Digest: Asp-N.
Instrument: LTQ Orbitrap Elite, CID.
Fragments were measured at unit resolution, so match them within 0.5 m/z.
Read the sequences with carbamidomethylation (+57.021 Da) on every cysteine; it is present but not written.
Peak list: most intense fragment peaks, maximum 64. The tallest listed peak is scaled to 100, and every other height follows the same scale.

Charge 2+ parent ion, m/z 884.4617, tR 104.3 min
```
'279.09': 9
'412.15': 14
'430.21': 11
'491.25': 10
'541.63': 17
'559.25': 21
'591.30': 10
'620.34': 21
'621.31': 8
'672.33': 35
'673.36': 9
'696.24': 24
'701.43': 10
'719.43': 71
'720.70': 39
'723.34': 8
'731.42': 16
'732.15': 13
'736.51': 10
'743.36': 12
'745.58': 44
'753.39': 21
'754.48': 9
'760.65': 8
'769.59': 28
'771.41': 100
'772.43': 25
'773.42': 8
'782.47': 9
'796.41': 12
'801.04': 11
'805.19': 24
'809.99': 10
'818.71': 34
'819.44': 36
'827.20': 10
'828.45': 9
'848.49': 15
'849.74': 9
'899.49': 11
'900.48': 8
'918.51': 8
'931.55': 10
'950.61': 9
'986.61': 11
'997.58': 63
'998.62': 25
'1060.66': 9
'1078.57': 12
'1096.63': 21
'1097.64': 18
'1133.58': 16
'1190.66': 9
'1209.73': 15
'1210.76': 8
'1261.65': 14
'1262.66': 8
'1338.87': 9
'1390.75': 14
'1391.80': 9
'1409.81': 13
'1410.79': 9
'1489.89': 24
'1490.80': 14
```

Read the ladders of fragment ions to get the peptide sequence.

A precursor at m/z 884.4617 with charge 2+ means a neutral mass of 1766.909 Da.

y ions in order from the C-terminus, measured from water plus a proton (19.018):
y2 279.09: +260.07 = perhaps E + M, or F + L/I, or L/I + M(+15.99), or P + Y (order unknown)
y? 782.47: +503.38 = a stretch of undetermined residues
y? 997.58: +215.11 = perhaps K/Q + S, or N + T (order unknown)
y? 1096.63: +99.05 = V
y? 1209.73: +113.10 = L/I
y? 1338.87: +129.14 = E
y? 1409.81: +70.94 = A
The last y ion falls 358.11 short of MH+, which corresponds to a stretch of undetermined residues

Reading from the N-terminal end, the b series starts at a proton (1.007):
b? 430.21: +429.20 = a stretch of undetermined residues
b? 559.25: +129.04 = E
b? 672.33: +113.08 = L/I
b? 771.41: +99.08 = V
b? 899.49: +128.08 = K/Q
b? 986.61: +87.12 = S
b? 1133.58: +146.97 = F
b? 1190.66: +57.08 = G
b? 1261.65: +70.99 = A
b? 1390.75: +129.10 = E
b? 1489.89: +99.14 = V
From the final b ion to the whole peptide (MH+ minus water): 260.02 = perhaps E + M, or F + L/I, or L/I + M(+15.99), or P + Y (order unknown)

These steps get as far as <358.11>AELV(K/Q)SFGAEV<260.07>, leaving the gaps open. Read L as L or I.

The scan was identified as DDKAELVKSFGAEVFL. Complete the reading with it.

The gap of 358.11 is DDK, calculated 358.149.
The gap of 260.07 is FL, calculated 260.152.
Peptide mass: 1766.909 Da (calculated).

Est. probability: 0.99
Annotation:
279.09 → y2 +FL
782.47 → y7
997.58 → y9 +KS
1096.63 → y10 +V
1209.73 → y11 +L
1338.87 → y12 +E
1409.81 → y13 +A
769.59 → y14²⁺ +K
827.20 → y15²⁺ +D
430.21 → b4
559.25 → b5 +E
672.33 → b6 +L
771.41 → b7 +V
899.49 → b8 +K
986.61 → b9 +S
1133.58 → b10 +F
1190.66 → b11 +G
1261.65 → b12 +A
1390.75 → b13 +E
1489.89 → b14 +V
745.58 → b14²⁺
1078.57 → y10-H2O
412.15 → b4-H2O
753.39 → b7-H2O
743.36 → a7
673.36 → b6 iso1
772.43 → b7 iso1
900.48 → b8 iso1
998.62 → y9 iso1
1097.64 → y10 iso1
1210.76 → y11 iso1
1262.66 → b12 iso1
1410.79 → y13 iso1
1490.80 → b14 iso1